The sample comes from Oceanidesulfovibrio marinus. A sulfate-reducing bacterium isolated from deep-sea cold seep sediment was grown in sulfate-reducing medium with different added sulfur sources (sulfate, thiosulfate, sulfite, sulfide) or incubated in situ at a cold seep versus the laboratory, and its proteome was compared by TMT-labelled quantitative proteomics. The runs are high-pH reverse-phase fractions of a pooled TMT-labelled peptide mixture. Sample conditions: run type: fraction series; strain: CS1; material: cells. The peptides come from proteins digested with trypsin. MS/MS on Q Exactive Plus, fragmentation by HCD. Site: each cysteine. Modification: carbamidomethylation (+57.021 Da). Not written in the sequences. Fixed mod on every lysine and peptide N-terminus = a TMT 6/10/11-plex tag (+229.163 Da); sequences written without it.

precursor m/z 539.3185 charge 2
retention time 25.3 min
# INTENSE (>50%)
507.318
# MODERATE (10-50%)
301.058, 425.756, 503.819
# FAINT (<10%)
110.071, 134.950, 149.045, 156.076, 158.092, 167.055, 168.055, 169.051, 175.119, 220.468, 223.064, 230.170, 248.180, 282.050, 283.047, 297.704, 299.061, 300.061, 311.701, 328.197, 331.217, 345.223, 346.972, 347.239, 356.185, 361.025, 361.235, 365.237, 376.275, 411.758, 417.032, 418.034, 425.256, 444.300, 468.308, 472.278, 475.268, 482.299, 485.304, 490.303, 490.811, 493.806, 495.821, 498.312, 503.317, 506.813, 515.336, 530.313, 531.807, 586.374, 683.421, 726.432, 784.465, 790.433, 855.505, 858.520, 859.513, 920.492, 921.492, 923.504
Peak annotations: parent-CH4SO²⁺ (507.318) | whole tag (230.170) | y1 (175.119) | b4 (586.374) | y1-NH3 (158.092) | b1 (331.217) | parent-H2O²⁺ (530.313) | b6-CH4SO (726.432) | b3 (515.336) | y3 (345.223) | b6 (790.433) | y7-CH4SO (683.421) | y3-NH3 (328.197) | b2 (444.300)
Proposed sequence: TLAAM[Oxidation]GLR
Confidence: very likely, 90%
Alternative assignments: none
Protein match: 50S ribosomal protein L30 (rpmD, A0A6P1ZDA6)
Residues: 20-27
Order taken from the database: none